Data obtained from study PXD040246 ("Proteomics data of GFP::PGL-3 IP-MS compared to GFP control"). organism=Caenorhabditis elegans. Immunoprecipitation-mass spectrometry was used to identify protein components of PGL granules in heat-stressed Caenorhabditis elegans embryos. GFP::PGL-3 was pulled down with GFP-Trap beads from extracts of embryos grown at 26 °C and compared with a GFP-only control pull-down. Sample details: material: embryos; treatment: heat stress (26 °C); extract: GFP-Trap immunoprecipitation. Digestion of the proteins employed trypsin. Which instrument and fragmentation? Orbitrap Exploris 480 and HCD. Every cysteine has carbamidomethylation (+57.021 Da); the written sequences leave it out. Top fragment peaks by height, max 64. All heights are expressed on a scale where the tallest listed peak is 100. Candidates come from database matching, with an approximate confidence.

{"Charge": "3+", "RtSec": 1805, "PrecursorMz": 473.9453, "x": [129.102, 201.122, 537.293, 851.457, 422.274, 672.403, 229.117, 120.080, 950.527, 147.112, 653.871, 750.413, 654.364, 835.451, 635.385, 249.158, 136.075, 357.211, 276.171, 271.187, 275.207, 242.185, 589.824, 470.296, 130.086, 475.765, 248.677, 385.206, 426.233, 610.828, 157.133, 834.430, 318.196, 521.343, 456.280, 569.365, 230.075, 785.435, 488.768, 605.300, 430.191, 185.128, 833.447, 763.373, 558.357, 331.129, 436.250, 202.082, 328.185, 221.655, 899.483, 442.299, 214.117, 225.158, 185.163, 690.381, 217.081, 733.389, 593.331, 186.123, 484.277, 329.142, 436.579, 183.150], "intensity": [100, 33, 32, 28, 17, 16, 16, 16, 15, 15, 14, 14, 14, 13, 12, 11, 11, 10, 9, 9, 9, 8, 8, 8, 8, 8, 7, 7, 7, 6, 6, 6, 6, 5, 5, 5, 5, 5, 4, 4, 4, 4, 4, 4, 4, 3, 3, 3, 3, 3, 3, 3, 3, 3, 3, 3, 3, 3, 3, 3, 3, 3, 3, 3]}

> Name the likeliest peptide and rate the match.
1. LKDIVTDNVFKK 0.99

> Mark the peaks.
129.102 [y1-H2O], 851.457 [y7], 422.274 [y3], 120.080 [Imm-F], 950.527 [y8], 147.112 [y1], 653.871 [y11++], 750.413 [y6], 635.385 [y5], 357.211 [b3], 275.207 [y2], 242.185 [b2], 589.824 [y10++], 470.296 [b4], 130.086 [y1-NH3], 475.765 [y8++], 426.233 [y7++], 834.430 [y7-NH3], 318.196 [y5++], 521.343 [y4], 456.280 [internal KDIV], 569.365 [b5], 785.435 [b7], 430.191 [internal VTDN], 833.447 [y7-H2O], 436.250 [y11+++], 328.185 [internal DIV], 899.483 [b8], 442.299 [a4], 225.158 [b2-NH3], 733.389 [y6-NH3], 329.142 [internal DNV]